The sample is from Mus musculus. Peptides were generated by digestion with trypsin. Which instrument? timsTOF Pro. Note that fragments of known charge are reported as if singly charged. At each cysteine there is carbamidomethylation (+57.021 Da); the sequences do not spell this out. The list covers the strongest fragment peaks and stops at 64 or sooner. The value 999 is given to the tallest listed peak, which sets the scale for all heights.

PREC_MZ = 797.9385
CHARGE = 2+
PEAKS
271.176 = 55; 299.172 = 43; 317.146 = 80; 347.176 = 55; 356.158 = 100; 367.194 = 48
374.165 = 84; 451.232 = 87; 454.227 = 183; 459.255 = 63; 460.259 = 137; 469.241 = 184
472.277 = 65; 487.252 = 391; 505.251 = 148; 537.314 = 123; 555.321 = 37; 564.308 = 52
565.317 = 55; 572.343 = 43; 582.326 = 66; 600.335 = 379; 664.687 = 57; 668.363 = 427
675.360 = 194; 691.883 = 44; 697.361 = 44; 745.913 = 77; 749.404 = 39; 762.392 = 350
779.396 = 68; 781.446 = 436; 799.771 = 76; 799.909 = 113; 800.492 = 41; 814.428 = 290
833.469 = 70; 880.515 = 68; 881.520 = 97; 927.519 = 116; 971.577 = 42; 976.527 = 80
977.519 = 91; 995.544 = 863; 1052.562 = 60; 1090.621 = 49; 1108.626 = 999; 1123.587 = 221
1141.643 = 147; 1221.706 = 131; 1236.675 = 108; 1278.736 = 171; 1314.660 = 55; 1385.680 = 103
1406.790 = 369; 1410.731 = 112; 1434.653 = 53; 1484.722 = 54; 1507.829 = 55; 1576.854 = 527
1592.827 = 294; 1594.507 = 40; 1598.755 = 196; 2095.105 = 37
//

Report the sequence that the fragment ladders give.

For the precursor at m/z 797.9385 in charge state 2+, the neutral mass is 1593.862 Da.

From the C-terminus, the y series, with water plus one proton (19.018) as its origin:
y? 367.194: +348.176 = a gap, left open
y? 454.227: +87.033 = S
y? 668.363: +214.136 = a gap consistent with L/I + T
y? 781.446: +113.083 = L/I
y? 880.515: +99.069 = V
y? 995.544: +115.029 = D
y? 1108.626: +113.082 = L/I
y? 1221.706: +113.080 = L/I
y? 1278.736: +57.030 = G
y? 1406.790: +128.054 = a gap consistent with Q, or A + G
y? 1507.829: +101.039 = T
The whole peptide (MH+) lies 87.04 above the last y ion, matching S

b ladder, read from the N-terminal end, beginning with a proton (1.007):
b? 317.146: +316.139 = a gap consistent with C(+57.02) + R
b? 374.165: +57.019 = G
b? 487.252: +113.087 = L/I
b? 600.335: +113.083 = L/I
b? 814.428: +214.093 = a gap consistent with D + V
b? 927.519: +113.091 = L/I
b? 1141.643: +214.124 = a gap consistent with L/I + T

Sequence with mass gaps: ST[gap 128.054]GLLDVL[gap 214.124]S[gap 348.176]. L is written for L/I.

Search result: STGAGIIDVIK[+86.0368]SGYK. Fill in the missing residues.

Gap 128.054 -> GA (128.059)
Gap 214.124 -> K[+86.0368] (214.132)
Gap 348.176 -> GYK (348.180)
Whole peptide: calculated 1593.861 Da, measured 1593.862.

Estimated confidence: 90%
Annotated peaks:
299.172 internal GAGI
317.146 b4
356.158 b5-H2O
367.194 y3
374.165 b5
454.227 y4
459.255 a6
469.241 b6-H2O
472.277 internal IK[+86.0368]SG
487.252 b6
572.343 a7
582.326 b7-H2O
600.335 b7
668.363 y5
697.361 b8-H2O
745.913 y14-NH3(2+)
781.446 y6
814.428 b9
880.515 y7
927.519 b10
977.519 y8-H2O
995.544 y8
1090.621 y9-H2O
1108.626 y9
1141.643 b11
1221.706 y10
1278.736 y11
1406.790 y13
1507.829 y14